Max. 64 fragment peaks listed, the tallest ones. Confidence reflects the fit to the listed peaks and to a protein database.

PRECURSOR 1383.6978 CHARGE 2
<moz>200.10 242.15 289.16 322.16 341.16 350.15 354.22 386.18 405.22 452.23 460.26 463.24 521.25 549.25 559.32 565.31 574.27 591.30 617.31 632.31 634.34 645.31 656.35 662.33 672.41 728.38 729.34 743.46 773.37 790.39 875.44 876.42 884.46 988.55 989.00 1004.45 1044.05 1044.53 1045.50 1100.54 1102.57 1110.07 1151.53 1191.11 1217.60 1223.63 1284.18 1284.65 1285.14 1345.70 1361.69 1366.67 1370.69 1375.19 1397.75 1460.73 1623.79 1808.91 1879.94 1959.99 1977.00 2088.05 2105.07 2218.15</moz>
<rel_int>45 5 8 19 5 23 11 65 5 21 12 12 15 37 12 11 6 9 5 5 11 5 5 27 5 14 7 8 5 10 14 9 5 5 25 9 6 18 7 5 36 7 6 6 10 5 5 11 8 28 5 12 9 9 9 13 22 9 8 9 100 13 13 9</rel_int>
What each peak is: 200.10: b2, 242.15: internal LQ, 289.16: y2, 322.16: internal WY-CO, 350.15: internal WY, 354.22: internal PAK[Carbamidomethyl], 386.18: b3, 405.22: internal YLQ, 452.23: y3, 463.24: internal WYL, 521.25: a4, 549.25: b4, 565.31: y4, 591.30: internal QWYL, 632.31: internal PAK[Carbamidomethyl]YD, 634.34: a5, 645.31: b5-NH3, 662.33: b5, 728.38: y5, 773.37: b6-NH3, 790.39: b6, 875.44: y6, 989.00: y15 2+, 1044.53: y16-NH3 2+, 1102.57: y8, 1191.11: y18 2+, 1217.60: y9, 1345.70: y10, 1375.19: prec-NH3 2+, 1460.73: y11, 1623.79: y12, 1808.91: y13, 1879.94: y14, 1977.00: y15, 2088.05: y16-NH3, 2105.07: y16, 2218.15: y17
Rank 1: AQWYLQPAK[Carbamidomethyl]YDKDNLFYIYNR
Conf.: 0.90
Competing matches: none
Molecular formula: C131H184N32O35
Monoisotopic mass: 2765.3602 Da
Mass error: +7.5 ppm
Explained intensity: 78%
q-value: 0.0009

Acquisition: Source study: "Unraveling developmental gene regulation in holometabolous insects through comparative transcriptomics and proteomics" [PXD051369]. The sample comes from Bombyx mori. Experimental condition: material: whole animal; time: egg, freshly laid (white); stage: egg. The proteins had been digested by trypsin. Spectra were recorded on Orbitrap Exploris 480 using HCD fragmentation.